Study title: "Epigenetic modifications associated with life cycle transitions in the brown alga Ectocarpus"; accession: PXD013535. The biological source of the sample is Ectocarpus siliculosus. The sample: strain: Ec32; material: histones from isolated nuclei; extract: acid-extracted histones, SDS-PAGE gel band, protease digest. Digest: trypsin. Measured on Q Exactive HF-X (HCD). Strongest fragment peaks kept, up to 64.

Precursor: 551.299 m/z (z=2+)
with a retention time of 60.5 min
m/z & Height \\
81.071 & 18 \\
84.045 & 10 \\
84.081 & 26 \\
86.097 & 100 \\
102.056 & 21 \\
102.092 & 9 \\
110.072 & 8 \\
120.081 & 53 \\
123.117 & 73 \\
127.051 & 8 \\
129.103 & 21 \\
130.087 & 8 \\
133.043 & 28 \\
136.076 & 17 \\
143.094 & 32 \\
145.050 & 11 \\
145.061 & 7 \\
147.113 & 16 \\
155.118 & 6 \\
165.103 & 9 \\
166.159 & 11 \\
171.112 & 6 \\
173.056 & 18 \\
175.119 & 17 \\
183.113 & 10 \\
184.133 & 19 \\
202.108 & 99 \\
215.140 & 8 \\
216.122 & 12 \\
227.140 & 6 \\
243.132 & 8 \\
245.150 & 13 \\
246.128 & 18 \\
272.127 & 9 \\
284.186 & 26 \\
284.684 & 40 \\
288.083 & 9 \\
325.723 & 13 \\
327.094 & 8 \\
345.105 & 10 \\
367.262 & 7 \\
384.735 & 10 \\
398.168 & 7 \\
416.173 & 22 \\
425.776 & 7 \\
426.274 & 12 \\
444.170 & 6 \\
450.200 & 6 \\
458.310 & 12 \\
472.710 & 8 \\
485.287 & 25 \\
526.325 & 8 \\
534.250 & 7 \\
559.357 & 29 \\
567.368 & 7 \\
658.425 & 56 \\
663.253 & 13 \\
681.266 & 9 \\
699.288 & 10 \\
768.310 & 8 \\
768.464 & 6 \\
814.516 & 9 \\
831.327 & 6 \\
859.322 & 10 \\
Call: GDDGVVTGLLR (99%)
Mods: none
Calculated mass: 1100.5826 Da
Explained intensity: 25%
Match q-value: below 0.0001
From protein: Uncharacterized protein (Esi_0176_0037, D8LGR6)
Neutral mass: 1100.583 Da
Residues whose order the peaks leave open: G1-D2, G8-L10
Labelled peaks:
L/I immonium	86.10
a2	145.06
b2	173.06
y1	175.12
DGV internal	272.13
b3	288.08
b4-H2O	327.09
b4	345.11
b5	444.17
y4	458.31
y5	559.36
y6	658.43
y8	814.52